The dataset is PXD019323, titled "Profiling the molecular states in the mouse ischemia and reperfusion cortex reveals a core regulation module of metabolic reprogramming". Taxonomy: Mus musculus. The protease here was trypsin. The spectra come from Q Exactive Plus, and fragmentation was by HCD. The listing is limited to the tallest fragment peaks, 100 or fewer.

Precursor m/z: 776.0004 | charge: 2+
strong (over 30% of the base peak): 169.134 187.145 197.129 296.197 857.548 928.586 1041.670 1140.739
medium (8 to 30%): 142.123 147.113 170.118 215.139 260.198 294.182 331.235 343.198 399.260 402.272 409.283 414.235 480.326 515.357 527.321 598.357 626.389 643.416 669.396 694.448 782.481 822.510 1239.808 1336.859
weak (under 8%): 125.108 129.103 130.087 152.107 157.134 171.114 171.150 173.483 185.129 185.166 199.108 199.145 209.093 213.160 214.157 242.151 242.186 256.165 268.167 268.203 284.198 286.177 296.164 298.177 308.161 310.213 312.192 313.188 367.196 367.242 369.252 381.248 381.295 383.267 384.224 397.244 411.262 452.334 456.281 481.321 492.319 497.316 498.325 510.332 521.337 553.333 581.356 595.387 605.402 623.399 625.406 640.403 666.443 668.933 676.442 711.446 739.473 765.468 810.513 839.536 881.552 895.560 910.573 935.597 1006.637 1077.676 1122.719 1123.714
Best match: LTPVVLAK(hib)QLAALK - 90%
Error: +3.6 ppm
Explained intensity: 73%
Bonds covered: 12 of 13
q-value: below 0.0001
Order not fixed by the main ion series: L1-T2
Ions assigned: 197.13 is b2-H2O, 296.20 is internal PVV, 1041.67 is y9, 928.59 is y8, 1140.74 is y10, 857.55 is y7, 187.15 is a2, 402.27 is y4, 147.11 is y1, 643.42 is y6, 331.24 is y3, 409.28 is internal PVVL, 515.36 is y5, 527.32 is internal LAK(hib)Q, 1336.86 is y12, 215.14 is b2, 260.20 is y2, 1239.81 is y11, 414.24 is internal AK(hib)Q, 343.20 is internal K(hib)Q, 626.39 is y6-NH3, 694.45 is b7, 294.18 is b3-H2O, 399.26 is internal LAK(hib), 129.10 is y1-H2O, 130.09 is y1-NH3, 286.18 is internal AK(hib), 185.17 is internal VL-CO, 298.18 is internal TPV, 510.33 is b5, 411.26 is b4, 456.28 is y8-NH3++, 384.22 is internal QLAA, 256.17 is internal LAA, 213.16 is internal VL, 397.24 is internal TPVV, 498.33 is y5-NH3, 383.27 is a4, 313.19 is internal QLA, 668.93 is y12++, 492.32 is b5-H2O, 185.13 is internal LA, 199.11 is internal TP, 199.15 is internal VV, 369.25 is internal LAAL, 214.16 is internal QL-CO, 171.11 is internal TP-CO, 1123.71 is y10-NH3, 521.34 is y9++, 676.44 is b7-H2O, 242.15 is internal QL, 284.20 is a3, 171.15 is internal VV-CO, 242.19 is y2-H2O, 312.19 is b3, 605.40 is b6-H2O, 157.13 is internal LA-CO